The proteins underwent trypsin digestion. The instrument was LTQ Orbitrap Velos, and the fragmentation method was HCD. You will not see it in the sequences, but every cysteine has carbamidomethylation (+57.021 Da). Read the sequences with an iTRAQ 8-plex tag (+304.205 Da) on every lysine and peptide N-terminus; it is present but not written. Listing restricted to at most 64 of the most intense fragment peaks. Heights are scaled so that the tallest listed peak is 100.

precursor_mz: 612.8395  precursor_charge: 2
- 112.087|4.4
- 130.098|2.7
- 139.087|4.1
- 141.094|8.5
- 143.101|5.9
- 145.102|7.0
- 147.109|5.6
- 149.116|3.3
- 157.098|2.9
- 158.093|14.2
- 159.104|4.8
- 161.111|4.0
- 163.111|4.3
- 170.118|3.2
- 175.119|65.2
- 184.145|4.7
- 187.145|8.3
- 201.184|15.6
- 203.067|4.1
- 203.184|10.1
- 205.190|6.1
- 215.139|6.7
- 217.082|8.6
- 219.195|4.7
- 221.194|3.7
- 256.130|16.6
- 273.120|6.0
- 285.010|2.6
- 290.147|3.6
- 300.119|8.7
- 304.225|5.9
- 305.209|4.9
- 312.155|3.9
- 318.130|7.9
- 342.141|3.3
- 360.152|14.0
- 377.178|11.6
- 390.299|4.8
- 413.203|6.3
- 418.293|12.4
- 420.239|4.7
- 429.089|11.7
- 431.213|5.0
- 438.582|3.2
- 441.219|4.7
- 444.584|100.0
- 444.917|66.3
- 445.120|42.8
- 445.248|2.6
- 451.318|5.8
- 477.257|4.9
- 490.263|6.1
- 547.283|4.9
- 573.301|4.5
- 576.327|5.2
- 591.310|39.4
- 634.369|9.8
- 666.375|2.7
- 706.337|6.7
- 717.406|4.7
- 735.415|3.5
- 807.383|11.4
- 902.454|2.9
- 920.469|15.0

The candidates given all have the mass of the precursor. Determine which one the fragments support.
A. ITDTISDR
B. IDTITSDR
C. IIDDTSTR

ITDTISDR, listed as A. Totals of matched b and y ions: 10 for A, 7 for B and 4 for C.

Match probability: 99%
Interpreted peaks: R-NH3 immonium 112.09; y(1)-NH3 158.09; y(1) 175.12; y(2)-NH3 273.12; y(2) 290.15; int(TDT-H2O) 300.12; cleaved tag 305.21; int(TDT) 318.13; y(3)-NH3 360.15; y(3) 377.18; a(1) 390.30; b(1) 418.29; int(TDTI) 431.21; y(4) 490.26; y(5)-H2O 573.30; y(5) 591.31; b(3) 634.37; y(6) 706.34; b(4)-H2O 717.41; b(4) 735.42; y(7) 807.38